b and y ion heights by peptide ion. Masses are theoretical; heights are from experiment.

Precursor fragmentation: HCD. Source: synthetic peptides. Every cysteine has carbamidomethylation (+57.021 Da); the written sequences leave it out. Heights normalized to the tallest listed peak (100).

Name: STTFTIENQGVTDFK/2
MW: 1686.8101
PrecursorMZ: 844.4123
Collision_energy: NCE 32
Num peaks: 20
147.113 16 y1
189.087 14 b2
290.135 10 b3
294.181 59 y2
409.208 28 y3
437.203 5 b4
510.256 71 y4
538.251 9 b5
609.324 12 y5
651.335 2 b6
666.346 50 y6
780.377 2 b7
794.404 12 y7
908.447 53 y8
1022.479 2 b9
1037.490 100 y9
1150.574 54 y10
1251.622 64 y11
1398.690 15 y12
1499.738 5 y13

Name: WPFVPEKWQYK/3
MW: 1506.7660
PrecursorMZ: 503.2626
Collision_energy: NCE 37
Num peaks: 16
147.113 24 y1
284.139 3 b2
310.176 30 y2
376.708 2 y5(2+)
431.208 8 b3
438.235 19 y3
489.756 64 y7(2+)
530.276 5 b4
539.290 8 y8(2+)
624.314 50 y4
661.351 5 y10(2+)
752.409 32 y5
881.452 20 y6
978.504 100 y7
1077.573 11 y8
1224.641 4 y9

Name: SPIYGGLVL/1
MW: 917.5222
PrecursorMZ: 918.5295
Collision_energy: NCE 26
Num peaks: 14
185.092 3 b2
231.170 2 y2
298.176 20 b3
344.254 1 y3
401.276 1 y4
458.297 1 y5
461.239 23 b4
518.261 15 b5
575.282 27 b6
621.361 19 y6
688.366 100 b7
734.445 2 y7
787.435 89 b8
831.497 3 y8

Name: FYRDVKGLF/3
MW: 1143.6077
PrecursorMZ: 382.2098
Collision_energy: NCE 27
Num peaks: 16
166.086 96 y1
279.170 9 y2
291.637 5 b4(2+)
336.192 2 y3
405.219 6 b6(2+)
417.745 25 y7(2+)
433.730 17 b7(2+)
464.287 11 y4
490.272 17 b8(2+)
499.277 100 y8(2+)
582.267 17 b4
678.382 3 y6
681.336 8 b5
809.430 12 b6
834.483 3 y7
866.452 12 b7

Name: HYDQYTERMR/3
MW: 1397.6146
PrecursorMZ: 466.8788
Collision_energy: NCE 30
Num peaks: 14
175.119 10 y1
231.634 4 y3(2+)
296.155 1 y4(2+)
301.130 12 b2
306.159 3 y2
346.679 1 y5(2+)
416.156 4 b3
428.211 2 y6(2+)
492.240 47 y7(2+)
544.215 6 b4
547.239 3 b8(2+)
549.753 45 y8(2+)
631.285 100 y9(2+)
707.278 1 b5

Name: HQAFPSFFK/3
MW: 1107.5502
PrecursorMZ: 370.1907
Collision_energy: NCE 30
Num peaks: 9
147.113 35 y1
266.125 74 b2
294.181 43 y2
313.171 19 y5(2+)
337.162 100 b3
441.250 22 y3
484.230 36 b4
528.282 34 y4
625.334 35 y5

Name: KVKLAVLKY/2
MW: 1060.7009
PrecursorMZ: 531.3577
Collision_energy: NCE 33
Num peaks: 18
182.081 54 y1
228.171 18 b2
310.176 59 y2
356.266 10 b3
417.776 9 y7(2+)
423.260 14 y3
440.821 24 b8(2+)
467.310 2 y8(2+)
469.350 10 b4
522.329 10 y4
540.387 17 b5
593.366 12 y5
639.455 51 b6
706.450 13 y6
752.539 100 b7
834.545 40 y7
880.634 4 b8
933.613 15 y8

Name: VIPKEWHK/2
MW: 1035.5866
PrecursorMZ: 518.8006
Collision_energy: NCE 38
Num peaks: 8
147.113 70 y1
213.160 24 b2
284.172 37 y2
412.724 100 y6(2+)
470.251 33 y3
599.294 40 y4
727.389 30 y5
824.441 96 y6

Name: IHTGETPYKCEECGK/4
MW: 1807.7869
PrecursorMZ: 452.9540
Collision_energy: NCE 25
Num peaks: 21
147.113 6 y1
204.134 2 y2
251.150 9 b2
269.635 2 b5(2+)
320.158 7 b6(2+)
352.198 4 b3
364.165 7 y3
390.835 47 y9(3+)
409.219 3 b4
455.691 6 y7(2+)
493.208 3 y4
537.223 17 y8(2+)
538.262 35 b5
565.908 7 y14(3+)
585.750 100 y9(2+)
622.250 20 y5
636.273 4 y10(2+)
639.310 6 b6
782.281 5 y6
910.376 3 y7
1073.439 1 y8

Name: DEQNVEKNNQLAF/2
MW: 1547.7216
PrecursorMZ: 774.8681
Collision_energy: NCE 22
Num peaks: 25
166.086 8 y1
237.123 26 y2
245.077 6 b2
350.207 11 y3
373.135 9 b3
478.266 2 y4
487.178 13 b4
536.239 9 b9(2+)
586.247 35 b5
600.268 100 b10(2+)
652.833 7 y11(2+)
656.810 80 b11(2+)
692.329 89 b12(2+)
706.352 2 y6
715.289 11 b6
834.447 10 y7
843.384 2 b7
957.427 3 b8
963.489 26 y8
1062.558 5 y9
1071.470 4 b9
1176.601 5 y10
1199.529 14 b10
1312.613 7 b11
1383.650 1 b12